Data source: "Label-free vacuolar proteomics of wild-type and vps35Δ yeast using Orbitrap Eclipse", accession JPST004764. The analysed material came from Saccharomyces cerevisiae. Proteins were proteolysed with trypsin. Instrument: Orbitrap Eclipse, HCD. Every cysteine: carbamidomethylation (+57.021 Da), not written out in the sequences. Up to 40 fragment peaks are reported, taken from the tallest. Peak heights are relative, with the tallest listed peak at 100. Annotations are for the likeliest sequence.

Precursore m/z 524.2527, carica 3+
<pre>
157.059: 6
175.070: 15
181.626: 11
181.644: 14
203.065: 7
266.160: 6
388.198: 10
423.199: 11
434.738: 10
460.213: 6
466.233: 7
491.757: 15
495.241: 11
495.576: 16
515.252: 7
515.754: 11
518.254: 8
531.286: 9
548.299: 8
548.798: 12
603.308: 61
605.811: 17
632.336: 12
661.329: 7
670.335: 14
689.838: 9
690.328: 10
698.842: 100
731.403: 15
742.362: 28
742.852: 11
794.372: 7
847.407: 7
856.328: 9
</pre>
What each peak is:
y5	603.308
y6	731.403
y7++	434.738
y8++	491.757
y9++	548.299
y10++	605.811
y11++	670.335
y12++	698.842
y12+++	466.233
y13++	742.362
y13+++	495.241
b2	175.070
y11-H2O++	661.329
y12-H2O++	689.838
y12-NH3++	690.328
b2-H2O	157.059
parent-H2O+++	518.254
internal-HK	266.160
y13+++ 13C	495.576
Proposed sequence: SSGEDINHKPETTR
Match confidence: confident
PTMs: none | Mass error: -1.3 ppm | Share of listed intensity explained: 72% | Backbone bonds with an ion: 9 of 13